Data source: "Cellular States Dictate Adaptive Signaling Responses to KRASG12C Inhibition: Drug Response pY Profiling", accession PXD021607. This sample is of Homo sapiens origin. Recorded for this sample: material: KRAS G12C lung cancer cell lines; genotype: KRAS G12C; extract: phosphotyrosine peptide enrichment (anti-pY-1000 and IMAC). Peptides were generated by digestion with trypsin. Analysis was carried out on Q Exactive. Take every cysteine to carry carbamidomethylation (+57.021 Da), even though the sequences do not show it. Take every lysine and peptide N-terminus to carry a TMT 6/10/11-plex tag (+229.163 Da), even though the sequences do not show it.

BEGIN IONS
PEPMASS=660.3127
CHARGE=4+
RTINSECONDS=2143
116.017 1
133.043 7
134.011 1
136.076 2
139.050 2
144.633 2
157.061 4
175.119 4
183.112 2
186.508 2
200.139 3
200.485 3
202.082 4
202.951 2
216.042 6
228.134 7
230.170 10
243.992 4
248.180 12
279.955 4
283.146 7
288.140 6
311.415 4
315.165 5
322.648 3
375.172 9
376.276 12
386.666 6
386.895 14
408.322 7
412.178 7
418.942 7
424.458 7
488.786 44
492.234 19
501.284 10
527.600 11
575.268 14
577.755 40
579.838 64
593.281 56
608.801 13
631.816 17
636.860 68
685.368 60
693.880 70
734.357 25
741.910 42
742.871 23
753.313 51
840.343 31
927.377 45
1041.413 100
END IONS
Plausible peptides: {"M[Oxidation]DTCSSNLNNS[Phospho]IY[Phospho]KK": "high, 99%"}
Monoisotopic mass: 2637.2189 Da | Precursor error: +1.0 ppm | Matched intensity: 68% | Cleavages seen: 9 of 14 | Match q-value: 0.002 | Taxon: Homo sapiens
Fragment matches:
y1 +K 376.28
y3 2+ +Y[Phospho]K 488.79
y7 2+ 742.87
b2 +M[Oxidation]D 492.23
b3 +T 593.28
b4 +C 753.31
b5 +S 840.34
b6 +S 927.38
b7 +N 1041.41
y5-H3PO4 2+ 579.84
y6-H3PO4 2+ 636.86
y7-H3PO4 2+ 693.88
y7-NH3 2+ 734.36
b3-H2O 575.27
int NL-CO 200.14
int SN 202.08
int NL 228.13
int SNL 315.17
immonium C(cam) 133.04
immonium Y 136.08
immonium Y(ph) 216.04
whole tag 230.17